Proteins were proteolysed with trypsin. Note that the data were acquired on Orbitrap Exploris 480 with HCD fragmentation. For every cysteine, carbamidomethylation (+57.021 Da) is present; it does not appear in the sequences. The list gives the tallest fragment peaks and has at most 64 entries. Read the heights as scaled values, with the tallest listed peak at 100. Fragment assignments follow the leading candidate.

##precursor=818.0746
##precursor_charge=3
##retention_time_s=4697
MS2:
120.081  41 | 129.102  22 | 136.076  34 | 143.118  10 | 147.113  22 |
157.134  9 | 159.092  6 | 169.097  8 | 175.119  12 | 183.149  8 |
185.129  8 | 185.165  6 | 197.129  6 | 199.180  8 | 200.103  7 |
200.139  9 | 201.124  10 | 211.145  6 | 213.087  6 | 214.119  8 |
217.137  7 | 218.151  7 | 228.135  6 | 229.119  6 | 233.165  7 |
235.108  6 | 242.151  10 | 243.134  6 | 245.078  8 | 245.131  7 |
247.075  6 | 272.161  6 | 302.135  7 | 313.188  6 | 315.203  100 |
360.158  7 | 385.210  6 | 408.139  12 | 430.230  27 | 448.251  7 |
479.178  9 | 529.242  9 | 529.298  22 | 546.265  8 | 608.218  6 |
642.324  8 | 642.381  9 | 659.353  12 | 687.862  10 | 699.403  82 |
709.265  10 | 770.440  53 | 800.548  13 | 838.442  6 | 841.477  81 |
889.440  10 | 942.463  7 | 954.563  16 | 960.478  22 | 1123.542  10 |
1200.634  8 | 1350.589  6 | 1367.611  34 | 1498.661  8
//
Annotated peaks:
y(1)	147.113
y(2)	218.151
y(3)	315.203
y(4)	430.230
y(5)	529.298
y(6)	642.381
y(7)	699.403
y(8)	770.440
y(9)	841.477
y(10)	954.563
y(12)	1200.634
b(3)	214.119
b(6)	546.265
b(7)	659.353
b(9)	889.440
b(10)	960.478
b(11)	1123.542
b(13)	1367.611
b(14)	1498.661
y(2)-18	200.139
y(2)-17	201.124
b(6)-17	529.242
b(7)-17	642.324
b(10)-18	942.463
b(13)-17	1350.589
a(2)	129.102
internal AL-28	157.134
internal PA	169.097
internal AL	185.129
internal AAG	200.103
internal DP	213.087
internal MI-28	217.137
internal AY	235.108
internal AGI	242.151
internal ED	245.078
internal MI	245.131
internal DM	247.075
internal TEA	302.135
internal IAAG	313.188
internal DMI	360.158
internal GIVD	385.210
internal YED	408.139
internal AYED	479.178
imm(F)	120.081
imm(Y)	136.076
Sequences that fit:
#1 GVGFNALTEAYEDMIAAGIVDPAK (0.99)
Formula: C109H170N26O36S | Mass error: +1.1 ppm | Order not fixed by the main ion series: G1-G3, F4-A6, T8-E9